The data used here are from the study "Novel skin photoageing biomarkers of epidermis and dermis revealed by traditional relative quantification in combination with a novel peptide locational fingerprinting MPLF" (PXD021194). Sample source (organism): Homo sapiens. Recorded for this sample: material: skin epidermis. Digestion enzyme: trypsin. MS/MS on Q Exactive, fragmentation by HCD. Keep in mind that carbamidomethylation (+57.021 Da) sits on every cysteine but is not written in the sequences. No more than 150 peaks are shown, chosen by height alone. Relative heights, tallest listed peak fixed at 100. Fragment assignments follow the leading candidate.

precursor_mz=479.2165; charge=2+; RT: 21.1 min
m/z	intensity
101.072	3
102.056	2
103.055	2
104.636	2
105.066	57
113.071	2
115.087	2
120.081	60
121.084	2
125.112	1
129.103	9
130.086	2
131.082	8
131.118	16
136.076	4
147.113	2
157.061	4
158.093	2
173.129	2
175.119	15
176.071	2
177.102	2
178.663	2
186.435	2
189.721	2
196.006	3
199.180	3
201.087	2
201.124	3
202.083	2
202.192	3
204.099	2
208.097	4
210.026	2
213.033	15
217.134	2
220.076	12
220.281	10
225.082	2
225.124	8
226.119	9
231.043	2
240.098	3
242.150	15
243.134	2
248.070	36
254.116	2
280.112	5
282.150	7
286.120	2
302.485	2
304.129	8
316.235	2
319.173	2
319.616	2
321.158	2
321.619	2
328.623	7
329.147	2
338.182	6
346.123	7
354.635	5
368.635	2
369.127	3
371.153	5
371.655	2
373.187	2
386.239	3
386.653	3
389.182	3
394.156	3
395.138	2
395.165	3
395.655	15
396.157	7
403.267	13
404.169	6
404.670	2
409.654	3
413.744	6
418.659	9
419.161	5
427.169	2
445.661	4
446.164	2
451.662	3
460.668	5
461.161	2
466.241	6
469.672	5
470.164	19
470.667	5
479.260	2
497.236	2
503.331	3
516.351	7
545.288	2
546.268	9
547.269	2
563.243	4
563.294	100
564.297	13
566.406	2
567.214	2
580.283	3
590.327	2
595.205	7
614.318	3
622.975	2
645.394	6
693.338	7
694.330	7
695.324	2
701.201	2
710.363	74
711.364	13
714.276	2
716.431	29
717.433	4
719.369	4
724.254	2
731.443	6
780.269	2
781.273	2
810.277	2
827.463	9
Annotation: y1 175.119; y2 338.182; y3 466.241; y4 563.294; y4(2+) 282.150; y5 710.363; b2 248.070; b3 395.138; y1-NH3 158.093; y2-NH3 321.158; y4-NH3 546.268; y5-NH3 693.338; a2 220.076; internal-PQ 226.119; internal-FPQ 373.187; internal-PQY 389.182; immonium Q 101.072; immonium F 120.081; immonium Y 136.076; immonium F iso1 121.084; y4-NH3 iso1 547.269; y4 iso1 564.297; y5 iso1 711.364
Candidate: SCFPQYR
Confidence in the match: 98%
Not ruled out: none
PTMs: only the fixed ones
Calculated monoisotopic mass: 956.4174 Da
Matched intensity: 44%
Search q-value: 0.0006
Protein match: Keratinocyte proline-rich protein (KPRP, Q5T749)
Location: 216-222
Neutral mass: 956.418 Da
Order taken from the database: S1-C2